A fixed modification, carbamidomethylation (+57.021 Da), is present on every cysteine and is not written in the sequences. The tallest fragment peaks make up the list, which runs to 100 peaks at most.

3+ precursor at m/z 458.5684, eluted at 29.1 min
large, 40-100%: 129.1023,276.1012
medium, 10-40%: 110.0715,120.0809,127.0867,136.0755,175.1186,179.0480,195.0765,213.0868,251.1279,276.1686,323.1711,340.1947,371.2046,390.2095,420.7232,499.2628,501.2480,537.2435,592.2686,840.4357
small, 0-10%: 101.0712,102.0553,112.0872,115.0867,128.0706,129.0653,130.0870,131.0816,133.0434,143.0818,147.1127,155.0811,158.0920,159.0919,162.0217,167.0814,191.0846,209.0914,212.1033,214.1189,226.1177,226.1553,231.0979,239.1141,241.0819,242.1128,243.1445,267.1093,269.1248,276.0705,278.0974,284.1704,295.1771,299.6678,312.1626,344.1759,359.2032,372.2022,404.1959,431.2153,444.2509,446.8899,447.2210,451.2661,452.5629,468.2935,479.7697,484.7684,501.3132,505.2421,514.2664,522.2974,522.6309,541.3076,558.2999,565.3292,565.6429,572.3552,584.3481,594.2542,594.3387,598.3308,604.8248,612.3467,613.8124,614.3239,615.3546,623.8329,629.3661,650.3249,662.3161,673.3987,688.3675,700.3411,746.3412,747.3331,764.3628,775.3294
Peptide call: EEFKPNKPKPC
Conf.: 0.99
Elemental formula: C61H96N16O18S; Share of listed intensity explained: 32%; Backbone bonds with an ion: 8 of 10; Source protein: 5'-3' exoribonuclease 2 (XRN2, Q9H0D6); Protein positions: 253-263; Taxon: Homo sapiens; Order not shown by the fragments: N6-K7
Identified fragments: 276.1012 [y2+], 120.0809 [F immonium], 501.2480 [y4+], 840.4357 [y7+], 340.1947 [int. KPN], 179.0480 [y1+], 420.7232 [y7++], 251.1279 [y4++], 241.0819 [b2-H2O+], 231.0979 [a2+], 558.2999 [y9++], 452.5629 [parent-H2O+++], 102.0553 [a1+], 404.1959 [y3+], 484.7684 [y8++], 133.0434 [C(cam) immonium], 468.2935 [int. KPNK], 372.2022 [y6++], 598.3308 [b10++]

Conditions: The sample is from Homo sapiens. Sample details: material: peripheral blood mononuclear cell nuclear extract; treatment: none (nuclear proteome); extract: nuclear extract, FASP digest; method: label-free, SAX fractionation; fraction: SAX pH 11. Which fragmentation method? HCD.